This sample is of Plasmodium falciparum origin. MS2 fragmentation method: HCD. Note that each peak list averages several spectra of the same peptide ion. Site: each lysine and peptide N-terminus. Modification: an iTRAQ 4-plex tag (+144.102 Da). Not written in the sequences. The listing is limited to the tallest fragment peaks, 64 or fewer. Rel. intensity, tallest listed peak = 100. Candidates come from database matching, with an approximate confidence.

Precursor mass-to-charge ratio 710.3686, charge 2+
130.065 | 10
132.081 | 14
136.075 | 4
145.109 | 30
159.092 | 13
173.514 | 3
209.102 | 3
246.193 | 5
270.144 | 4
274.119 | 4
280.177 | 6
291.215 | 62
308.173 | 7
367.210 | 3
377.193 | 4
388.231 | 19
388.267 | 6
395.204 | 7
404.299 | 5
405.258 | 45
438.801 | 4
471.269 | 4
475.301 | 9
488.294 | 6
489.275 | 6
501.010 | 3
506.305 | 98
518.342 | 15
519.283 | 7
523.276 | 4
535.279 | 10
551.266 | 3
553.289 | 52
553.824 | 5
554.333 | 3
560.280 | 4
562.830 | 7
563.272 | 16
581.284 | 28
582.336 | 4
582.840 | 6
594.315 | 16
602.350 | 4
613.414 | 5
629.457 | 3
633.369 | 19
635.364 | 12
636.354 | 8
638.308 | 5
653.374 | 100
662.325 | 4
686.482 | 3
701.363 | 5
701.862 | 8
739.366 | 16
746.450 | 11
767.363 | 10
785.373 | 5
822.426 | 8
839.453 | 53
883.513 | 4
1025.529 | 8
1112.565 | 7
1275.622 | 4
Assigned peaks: 291.215 [y1 +K], 405.258 [y2 +N], 506.305 [y3 +T], 653.374 [y4 +F], 839.453 [y5 +W], 1025.529 [y6 +W], 1112.565 [y7 +S], 308.173 [b1 +Y], 395.204 [b2 +S], 581.284 [b3 +W], 767.363 [b4 +W], 388.231 [y2-NH3], 488.294 [y3-H2O], 489.275 [y3-NH3], 635.364 [y4-H2O], 636.354 [y4-NH3], 822.426 [y5-NH3], 377.193 [b2-H2O], 563.272 [b3-H2O], 280.177 [a1], 367.210 [a2], 553.289 [a3], 739.366 [a4], 701.363 [p-H2O++], 274.119 [internal SW], 136.075 [imm. Y], 159.092 [imm. W], 145.109 [intact tag], 701.862 [p-H2O++ iso1]
Sequence: YSWWFTNK
Probability correct: 99%
Mods: only the fixed ones
Elemental formula: C65[13C]6H94N14[15N]2O15
Calculated monoisotopic mass: 1418.7227 Da
Explained intensity: 75%
Stretches of unproven order: none